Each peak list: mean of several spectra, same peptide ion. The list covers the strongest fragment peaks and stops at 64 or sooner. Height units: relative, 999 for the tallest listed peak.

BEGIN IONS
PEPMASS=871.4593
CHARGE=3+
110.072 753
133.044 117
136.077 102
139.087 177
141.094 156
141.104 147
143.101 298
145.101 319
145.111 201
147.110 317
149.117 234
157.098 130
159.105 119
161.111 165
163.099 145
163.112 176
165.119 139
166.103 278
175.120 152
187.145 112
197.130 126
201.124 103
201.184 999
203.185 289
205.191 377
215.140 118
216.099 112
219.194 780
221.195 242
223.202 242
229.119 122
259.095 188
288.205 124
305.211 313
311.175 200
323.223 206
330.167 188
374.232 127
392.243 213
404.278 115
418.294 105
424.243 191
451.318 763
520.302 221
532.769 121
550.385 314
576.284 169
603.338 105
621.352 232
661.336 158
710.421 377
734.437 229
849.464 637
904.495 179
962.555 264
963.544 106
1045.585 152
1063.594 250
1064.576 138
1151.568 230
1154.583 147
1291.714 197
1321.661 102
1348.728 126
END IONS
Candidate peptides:
1. [iTRAQ8plex]-SQTIDLTLDGLSC[Carbamidomethyl]GHC[Carbamidomethyl]VK[iTRAQ8plex] (prob. 99%)
Elemental formula: C96[13C]14H186N30[15N]2O36S2
Matched intensity: 49%
Bonds covered: 16 of 17
Source protein: Copper-exporting P-type ATPase (copA, Q59385)
Marked peaks: 451.318 [y1], 550.385 [y2], 710.421 [y3], 424.243 [y4^2], 904.495 [y5], 532.769 [y6^2], 1151.568 [y7], 576.284 [y7^2], 1321.661 [y9], 661.336 [y9^2], 392.243 [b1], 520.302 [b2], 621.352 [b3], 734.437 [b4], 849.464 [b5], 962.555 [b6], 1063.594 [b7], 1291.714 [b9], 1348.728 [b10], 603.338 [b3-18], 1045.585 [b7-18], 187.145 [TI-28 internal], 197.130 [TI-18 internal], 201.124 [LS internal], 215.140 [TI internal], 229.119 [ID internal], 330.167 [TID internal], 110.072 [imm. H], 133.044 [imm. C(cam)], 305.211 [intact tag], 963.544 [b6 M+1]

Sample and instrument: The sample is from Escherichia coli. Spectra were acquired by HCD fragmentation.